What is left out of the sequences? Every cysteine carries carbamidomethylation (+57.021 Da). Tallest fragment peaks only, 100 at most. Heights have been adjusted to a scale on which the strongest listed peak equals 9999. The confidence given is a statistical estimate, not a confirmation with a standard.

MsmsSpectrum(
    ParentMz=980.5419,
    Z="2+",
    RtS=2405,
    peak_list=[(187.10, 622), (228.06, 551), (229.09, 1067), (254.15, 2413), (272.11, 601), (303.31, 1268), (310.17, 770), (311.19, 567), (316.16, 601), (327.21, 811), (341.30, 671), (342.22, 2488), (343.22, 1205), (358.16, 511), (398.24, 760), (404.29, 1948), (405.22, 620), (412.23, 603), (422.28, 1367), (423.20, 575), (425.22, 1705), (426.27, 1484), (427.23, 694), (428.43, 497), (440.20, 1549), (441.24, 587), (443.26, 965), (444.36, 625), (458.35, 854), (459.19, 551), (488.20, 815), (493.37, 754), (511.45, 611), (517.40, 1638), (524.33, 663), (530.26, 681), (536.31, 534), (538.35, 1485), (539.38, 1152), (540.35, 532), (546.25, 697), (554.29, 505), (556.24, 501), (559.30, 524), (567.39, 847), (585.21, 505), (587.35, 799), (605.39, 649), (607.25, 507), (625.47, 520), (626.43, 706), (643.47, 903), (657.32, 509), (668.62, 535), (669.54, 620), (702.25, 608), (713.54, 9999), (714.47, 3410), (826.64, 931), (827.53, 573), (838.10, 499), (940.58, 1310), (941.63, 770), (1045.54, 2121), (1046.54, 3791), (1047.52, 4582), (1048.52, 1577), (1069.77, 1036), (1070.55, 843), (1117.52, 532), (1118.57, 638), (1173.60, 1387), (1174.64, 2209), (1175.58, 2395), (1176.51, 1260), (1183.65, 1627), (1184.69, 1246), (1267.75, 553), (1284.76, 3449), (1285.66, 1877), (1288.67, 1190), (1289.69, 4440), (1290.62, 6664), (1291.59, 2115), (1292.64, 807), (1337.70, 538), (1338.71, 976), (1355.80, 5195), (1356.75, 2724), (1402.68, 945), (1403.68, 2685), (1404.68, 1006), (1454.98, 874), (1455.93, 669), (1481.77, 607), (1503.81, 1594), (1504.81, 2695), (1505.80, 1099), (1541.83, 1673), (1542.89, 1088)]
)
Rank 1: GTLFSVATNENIPVLTGVK
Probability correct: 99%
Mods: none
Formula: C88H146N22O28
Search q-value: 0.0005
Precursor neutral mass: 1959.069 Da
Order not shown by the fragments: G1-L3, P13-V14, G17-K19
Identified fragments:
b3-H2O+ 254.15
b3+ 272.11
y3+ 303.31
y4+ 404.29
y4+ iso1 405.22
b5-H2O+ 488.20
y5+ 517.40
b6-H2O+ 587.35
b6+ 605.39
y7+ 713.54
y7+ iso1 714.47
y8+ 826.64
y8+ iso1 827.53
y9+ 940.58
y9+ iso1 941.63
y10+ 1069.77
b11-NH3+ 1117.52
y11+ 1183.65
y11+ iso1 1184.69
y12-NH3+ 1267.75
y12+ 1284.76
y12+ iso1 1285.66
y13-H2O+ 1337.70
y13-NH3+ 1338.71
y13+ 1355.80
y13+ iso1 1356.75
y14+ 1454.98
y14+ iso1 1455.93
y15+ 1541.83
y15+ iso1 1542.89

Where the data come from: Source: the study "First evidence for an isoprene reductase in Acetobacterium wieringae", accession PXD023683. Recorded for this sample: organism: enrichment culture (Acetobacterium wieringae and Comamonas sp.); material: cells; medium: H2/bicarbonate minimal medium; treatment: isoprene; time: 10 days. Peptides were generated by digestion with trypsin. Fragmentation by HCD; spectra measured on Orbitrap Fusion Lumos. Low-resolution MS/MS; allow 0.5 m/z on fragment masses.